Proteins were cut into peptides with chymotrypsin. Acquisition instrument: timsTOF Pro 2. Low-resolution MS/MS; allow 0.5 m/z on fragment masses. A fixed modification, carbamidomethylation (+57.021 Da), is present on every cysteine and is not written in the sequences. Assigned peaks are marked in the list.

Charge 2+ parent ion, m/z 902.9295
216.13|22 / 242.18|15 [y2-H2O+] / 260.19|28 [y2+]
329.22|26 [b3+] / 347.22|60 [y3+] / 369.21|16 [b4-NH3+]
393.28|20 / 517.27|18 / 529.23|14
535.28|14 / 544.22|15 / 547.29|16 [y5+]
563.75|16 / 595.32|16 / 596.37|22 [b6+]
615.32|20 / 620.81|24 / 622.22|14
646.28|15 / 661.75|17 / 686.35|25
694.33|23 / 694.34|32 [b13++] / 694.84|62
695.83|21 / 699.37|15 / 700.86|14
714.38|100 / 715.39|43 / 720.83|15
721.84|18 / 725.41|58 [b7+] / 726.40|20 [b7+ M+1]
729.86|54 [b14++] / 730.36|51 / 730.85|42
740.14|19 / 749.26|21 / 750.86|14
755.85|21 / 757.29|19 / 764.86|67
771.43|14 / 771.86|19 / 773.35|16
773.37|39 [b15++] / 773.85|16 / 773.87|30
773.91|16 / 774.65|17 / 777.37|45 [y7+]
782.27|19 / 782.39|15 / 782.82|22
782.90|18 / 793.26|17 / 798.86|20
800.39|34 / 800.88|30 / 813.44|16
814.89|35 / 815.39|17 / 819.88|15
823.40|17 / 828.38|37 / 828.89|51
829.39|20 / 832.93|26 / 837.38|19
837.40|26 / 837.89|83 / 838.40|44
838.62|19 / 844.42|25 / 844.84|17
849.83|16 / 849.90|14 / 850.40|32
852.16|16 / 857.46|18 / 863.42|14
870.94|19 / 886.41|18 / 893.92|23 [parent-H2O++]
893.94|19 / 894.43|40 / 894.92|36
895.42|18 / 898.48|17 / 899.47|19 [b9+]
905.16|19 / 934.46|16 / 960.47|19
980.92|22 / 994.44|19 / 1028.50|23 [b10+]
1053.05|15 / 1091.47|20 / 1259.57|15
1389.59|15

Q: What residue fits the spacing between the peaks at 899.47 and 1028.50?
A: The residue matching the gap of 129.03 is glutamate (E), residue mass 129.04.

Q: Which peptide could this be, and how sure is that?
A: RTAGPLESSETEEASQL (confidence 99%)